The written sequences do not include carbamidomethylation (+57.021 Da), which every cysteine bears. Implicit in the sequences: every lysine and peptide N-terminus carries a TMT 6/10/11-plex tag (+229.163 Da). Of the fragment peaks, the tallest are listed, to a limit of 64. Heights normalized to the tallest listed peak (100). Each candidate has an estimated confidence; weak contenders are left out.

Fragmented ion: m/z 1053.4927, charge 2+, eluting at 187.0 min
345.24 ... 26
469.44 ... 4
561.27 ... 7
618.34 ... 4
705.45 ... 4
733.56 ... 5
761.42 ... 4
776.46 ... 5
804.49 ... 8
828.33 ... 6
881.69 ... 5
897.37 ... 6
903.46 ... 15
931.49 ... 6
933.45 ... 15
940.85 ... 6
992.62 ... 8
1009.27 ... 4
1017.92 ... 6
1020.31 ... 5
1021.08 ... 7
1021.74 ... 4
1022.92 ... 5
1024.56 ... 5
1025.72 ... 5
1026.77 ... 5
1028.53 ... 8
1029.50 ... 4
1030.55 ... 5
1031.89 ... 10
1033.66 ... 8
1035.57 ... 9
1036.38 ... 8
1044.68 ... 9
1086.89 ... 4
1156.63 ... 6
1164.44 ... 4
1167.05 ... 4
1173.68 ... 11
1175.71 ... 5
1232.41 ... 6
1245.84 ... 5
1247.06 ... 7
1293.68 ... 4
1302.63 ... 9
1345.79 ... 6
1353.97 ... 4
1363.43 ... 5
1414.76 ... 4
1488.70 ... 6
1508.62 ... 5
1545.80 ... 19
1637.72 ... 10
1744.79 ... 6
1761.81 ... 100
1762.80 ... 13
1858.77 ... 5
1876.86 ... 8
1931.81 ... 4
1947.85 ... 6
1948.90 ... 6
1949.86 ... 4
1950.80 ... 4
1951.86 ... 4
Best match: N[+0.9840]SEGWEQNGLYEFFR, probability 0.99
Elemental formula: C93[13C]4H133N22[15N]O30; Matched intensity: 56%; Cleavages seen: 10 of 14; Stretches of unproven order: S2-E3, Q7-N8, G9-L10
Fragment annotation:
m/z 469.44: y3 +FFR
m/z 761.42: y5 +YE
m/z 931.49: y7 +GL
m/z 1173.68: y9 +QN
m/z 1302.63: y10 +E
m/z 1488.70: y11 +W
m/z 1545.80: y12 +G
m/z 1761.81: y14 +SE
m/z 345.24: b1 +N[+0.9840]
m/z 561.27: b3 +SE
m/z 618.34: b4 +G
m/z 804.49: b5 +W
m/z 933.45: b6 +E
m/z 1345.79: b10
m/z 1508.62: b11 +Y
m/z 1637.72: b12 +E
m/z 1931.81: b14 +FF
m/z 1028.53: y8-NH3
m/z 1156.63: y9-NH3
m/z 1744.79: y14-NH3
m/z 776.46: a5
m/z 1044.68: prec-H2O^2
m/z 1029.50: y8-NH3+i
m/z 1762.80: y14+i

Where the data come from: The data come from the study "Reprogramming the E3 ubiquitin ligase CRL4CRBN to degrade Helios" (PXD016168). Taxonomy: Homo sapiens. Experimental condition: run type: fraction series; strain: Jurkat; material: cells; health: T-cell acute lymphoblastic leukemia cell line; time: 4 hours; tmt channels: vehicle (DMSO) x3, ALV1 1 µM, ALV2 1 µM; fraction: 23. Enzyme: trypsin. Fragmentation: CID; instrument: Orbitrap Fusion Lumos. Fragment tolerance: 0.5 m/z.